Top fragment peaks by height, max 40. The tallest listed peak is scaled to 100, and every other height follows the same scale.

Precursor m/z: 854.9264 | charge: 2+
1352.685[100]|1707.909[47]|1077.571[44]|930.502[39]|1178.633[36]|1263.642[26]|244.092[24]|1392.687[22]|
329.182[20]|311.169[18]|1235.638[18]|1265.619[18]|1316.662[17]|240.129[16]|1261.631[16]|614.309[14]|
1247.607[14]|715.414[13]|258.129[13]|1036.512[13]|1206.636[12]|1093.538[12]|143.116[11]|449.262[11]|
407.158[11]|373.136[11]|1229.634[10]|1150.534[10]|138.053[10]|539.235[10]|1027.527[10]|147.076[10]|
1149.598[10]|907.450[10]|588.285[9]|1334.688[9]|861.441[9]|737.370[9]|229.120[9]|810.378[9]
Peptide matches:
1) ADGISSTFSQRIEGLQ (99%)
Intensity explained: 48% | Precursor neutral mass: 1707.838 Da
Annotation: 147.076 (y1), 244.092 (b3), 715.414 (y6), 930.502 (y8), 1077.571 (y9), 1150.534 (b11), 1178.633 (y10), 1235.638 (a12), 1263.642 (b12), 1334.688 (y12-H2O), 1352.685 (y12), 1392.687 (b13)

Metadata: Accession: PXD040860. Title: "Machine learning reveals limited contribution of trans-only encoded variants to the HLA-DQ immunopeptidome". Biological source: Homo sapiens. The sample: run type: fraction series; strain: IHW09052; material: HLA-homozygous B lymphoblastoid cells; medium: RPMI with 15% fetal bovine serum and sodium pyruvate; extract: HLA-DQ-bound peptides (SPVL3 antibody affinity eluate); fraction: RP-HPLC fraction 22. The peptides under study were measured in the absence of a protease digestion step. The mass spectrometer was TripleTOF 5600.